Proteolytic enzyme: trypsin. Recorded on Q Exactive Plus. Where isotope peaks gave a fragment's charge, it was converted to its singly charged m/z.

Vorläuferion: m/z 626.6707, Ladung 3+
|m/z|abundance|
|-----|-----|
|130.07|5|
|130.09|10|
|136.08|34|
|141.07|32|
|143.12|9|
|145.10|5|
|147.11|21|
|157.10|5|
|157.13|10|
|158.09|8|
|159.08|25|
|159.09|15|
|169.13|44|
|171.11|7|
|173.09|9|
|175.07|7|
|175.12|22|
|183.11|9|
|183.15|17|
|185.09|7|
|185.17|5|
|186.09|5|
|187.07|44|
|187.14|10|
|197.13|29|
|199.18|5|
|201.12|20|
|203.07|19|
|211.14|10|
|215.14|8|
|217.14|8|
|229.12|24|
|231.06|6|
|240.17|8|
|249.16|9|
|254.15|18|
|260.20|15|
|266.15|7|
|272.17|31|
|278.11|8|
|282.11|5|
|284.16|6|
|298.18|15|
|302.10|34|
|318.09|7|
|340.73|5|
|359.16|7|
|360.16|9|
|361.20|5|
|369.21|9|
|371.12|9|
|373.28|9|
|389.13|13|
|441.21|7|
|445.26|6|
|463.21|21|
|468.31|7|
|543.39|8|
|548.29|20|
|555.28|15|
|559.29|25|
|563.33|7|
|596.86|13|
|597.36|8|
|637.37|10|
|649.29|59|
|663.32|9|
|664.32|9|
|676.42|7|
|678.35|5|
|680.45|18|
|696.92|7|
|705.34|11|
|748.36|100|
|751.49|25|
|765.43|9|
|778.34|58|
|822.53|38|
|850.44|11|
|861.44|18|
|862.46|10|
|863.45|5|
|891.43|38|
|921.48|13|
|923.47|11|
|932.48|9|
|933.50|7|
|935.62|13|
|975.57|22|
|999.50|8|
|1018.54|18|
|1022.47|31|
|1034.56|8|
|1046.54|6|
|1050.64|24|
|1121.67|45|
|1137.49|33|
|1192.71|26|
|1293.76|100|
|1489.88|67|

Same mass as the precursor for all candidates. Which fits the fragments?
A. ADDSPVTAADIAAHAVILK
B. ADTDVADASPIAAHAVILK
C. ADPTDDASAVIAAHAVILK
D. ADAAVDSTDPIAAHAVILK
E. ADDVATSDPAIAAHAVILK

A: ADDSPVTAADIAAHAVILK.

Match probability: 0.99
Ions assigned:
- y13+, 1293.76
- y15+, 1489.88
- y11+, 1121.67
- b2+, 187.07
- y8+, 822.53
- b3+, 302.10
- y12+, 1192.71
- a2+, 159.08
- y7+, 751.49
- y10+, 1050.64
- y1+, 147.11
- y6+, 680.45
- internal PVT, 298.18
- y2+, 260.20
- internal PVTAAD, 555.28
- y9+, 935.62
- b4+, 389.13
- y12++, 596.86
- y3++, 187.14
- y1-NH3+, 130.09
- internal PVTA, 369.21
- y3+, 373.28
- b4-H2O+, 371.12
- y5+, 543.39
- y12++ isotope, 597.36
- internal SPV-H2O, 266.15
- internal TAAD, 359.16
- y9++, 468.31
- y14++, 696.92
- internal DDS, 318.09
- internal SPV, 284.16
- y6++, 340.73